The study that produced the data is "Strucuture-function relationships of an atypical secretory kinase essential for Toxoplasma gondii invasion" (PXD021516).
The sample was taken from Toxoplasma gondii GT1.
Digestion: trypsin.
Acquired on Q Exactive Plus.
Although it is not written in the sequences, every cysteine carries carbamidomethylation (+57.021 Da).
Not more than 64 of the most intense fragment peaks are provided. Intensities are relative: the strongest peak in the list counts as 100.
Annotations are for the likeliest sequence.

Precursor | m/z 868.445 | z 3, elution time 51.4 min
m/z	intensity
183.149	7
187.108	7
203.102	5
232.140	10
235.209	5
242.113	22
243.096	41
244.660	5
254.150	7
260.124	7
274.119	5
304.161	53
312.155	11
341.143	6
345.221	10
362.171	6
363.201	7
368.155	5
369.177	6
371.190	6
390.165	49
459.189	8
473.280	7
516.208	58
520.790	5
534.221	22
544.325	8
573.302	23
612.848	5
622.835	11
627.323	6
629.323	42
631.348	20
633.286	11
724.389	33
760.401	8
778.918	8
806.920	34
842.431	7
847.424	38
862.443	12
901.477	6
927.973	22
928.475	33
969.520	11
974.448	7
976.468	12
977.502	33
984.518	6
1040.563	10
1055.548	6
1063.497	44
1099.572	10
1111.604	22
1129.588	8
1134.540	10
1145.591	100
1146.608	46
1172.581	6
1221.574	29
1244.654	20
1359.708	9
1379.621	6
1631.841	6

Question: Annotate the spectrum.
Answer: 232.140 y2 +GR; 345.221 y3 +L; 473.280 y4 +Q; 544.325 y5 +A; 631.348 y6 +S; 760.401 y7 +E; 847.424 y8 +S; 976.468 y9 +E; 1063.497 y10 +S; 1134.540 y11 +A; 1221.574 y12 +S; 1379.621 y14 +SA; 371.190 b4; 969.520 b9; 1040.563 b10 +A; 520.790 b10^2; 1111.604 b11 +A; 612.848 b12^2 +L; 1172.581 y23-H2O^2; 724.389 b7-NH3; 862.443 precursor-H2O^3

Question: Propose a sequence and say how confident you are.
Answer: VAAEIEKEVAALSASASESESAQLGR, probability 0.99

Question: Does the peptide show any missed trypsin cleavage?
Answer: 1, on the C-terminal side of K7.

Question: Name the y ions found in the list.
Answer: y2, y3, y4, y5, y6, y7, y8, y9, y10, y11, y12 and y14.